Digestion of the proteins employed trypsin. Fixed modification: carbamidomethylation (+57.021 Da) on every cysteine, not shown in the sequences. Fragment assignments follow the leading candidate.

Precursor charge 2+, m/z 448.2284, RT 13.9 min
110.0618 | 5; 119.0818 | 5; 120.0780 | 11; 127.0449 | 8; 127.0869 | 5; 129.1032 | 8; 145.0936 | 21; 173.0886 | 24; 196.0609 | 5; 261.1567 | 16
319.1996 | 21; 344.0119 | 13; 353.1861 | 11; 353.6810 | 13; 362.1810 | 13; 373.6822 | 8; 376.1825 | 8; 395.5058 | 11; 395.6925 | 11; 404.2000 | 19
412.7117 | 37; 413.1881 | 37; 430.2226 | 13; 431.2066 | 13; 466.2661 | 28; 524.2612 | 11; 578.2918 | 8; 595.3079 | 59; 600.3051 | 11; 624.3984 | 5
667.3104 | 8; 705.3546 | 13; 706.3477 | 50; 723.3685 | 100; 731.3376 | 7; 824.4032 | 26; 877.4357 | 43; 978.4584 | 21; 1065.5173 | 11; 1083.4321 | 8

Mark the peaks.
y3 at 319.1996 | y4 at 466.2661 | y5 at 595.3079 | y6 at 723.3685 | y7^2 at 412.7117 | y1-H2O at 129.1032 | y6-H2O at 705.3546 | y6-NH3 at 706.3477 | y6-H2O^2 at 353.1861 | y7-NH3^2 at 404.2000 | b7-H2O at 731.3376

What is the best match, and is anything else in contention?
ATQEFTAK (near certain)